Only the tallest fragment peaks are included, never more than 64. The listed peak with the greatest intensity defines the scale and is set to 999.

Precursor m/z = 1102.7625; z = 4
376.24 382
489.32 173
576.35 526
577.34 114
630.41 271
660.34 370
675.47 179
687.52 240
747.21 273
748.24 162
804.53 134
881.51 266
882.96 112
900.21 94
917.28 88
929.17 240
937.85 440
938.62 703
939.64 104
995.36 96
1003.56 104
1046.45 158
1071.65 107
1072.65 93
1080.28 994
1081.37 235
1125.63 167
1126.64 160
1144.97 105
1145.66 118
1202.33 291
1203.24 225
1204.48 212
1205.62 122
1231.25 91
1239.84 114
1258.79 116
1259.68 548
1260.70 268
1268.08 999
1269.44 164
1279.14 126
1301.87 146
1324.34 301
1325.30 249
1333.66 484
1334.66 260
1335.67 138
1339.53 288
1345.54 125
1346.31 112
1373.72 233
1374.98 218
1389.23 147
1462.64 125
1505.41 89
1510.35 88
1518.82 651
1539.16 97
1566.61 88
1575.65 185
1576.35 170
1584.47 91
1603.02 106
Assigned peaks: 376.24 y(1); 489.32 y(2); 576.35 y(3); 675.47 y(4); 804.53 y(5); 1259.68 y(9); 630.41 y(9)^2; 1373.72 y(10); 687.52 y(10)^2; 1080.28 y(17)^2; 1144.97 y(18)^2; 1202.33 y(19)^2; 1324.34 y(21)^2; 1603.02 y(26)^2; 660.34 b(4); 1046.45 b(8); 1333.66 b(11); 1125.63 b(19)^2; 1239.84 b(21)^2; 1575.65 b(27)^2; 937.85 y(14)^2 or b(16)^2; 1268.08 b(22)^2 or y(20)^2; 577.34 y(3) iso1; 1260.70 y(9) iso1; 1334.66 b(11) iso1
Best match: (+229.16)-MAVESPSDSAEN(+0.98)GQQIMDEPMGEEEINPQTEEVSIK(+229.16), probability 0.75 or something unlisted, probability 0.25
Precursor neutral mass: 4407.021 Da

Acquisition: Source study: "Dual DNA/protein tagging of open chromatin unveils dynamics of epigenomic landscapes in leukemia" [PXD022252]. Sample: Homo sapiens. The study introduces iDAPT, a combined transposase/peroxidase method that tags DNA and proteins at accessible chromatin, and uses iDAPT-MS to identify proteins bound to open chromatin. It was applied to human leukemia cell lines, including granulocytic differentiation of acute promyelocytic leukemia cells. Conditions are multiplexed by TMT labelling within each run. The sample: material: nuclear lysate; extract: streptavidin enrichment of biotin-tagged chromatin proteins. Cleavage enzyme: trypsin. The fragmentation method was CID, and the measurements were made on LTQ Orbitrap. MS2 resolution: low (0.5 m/z tolerance).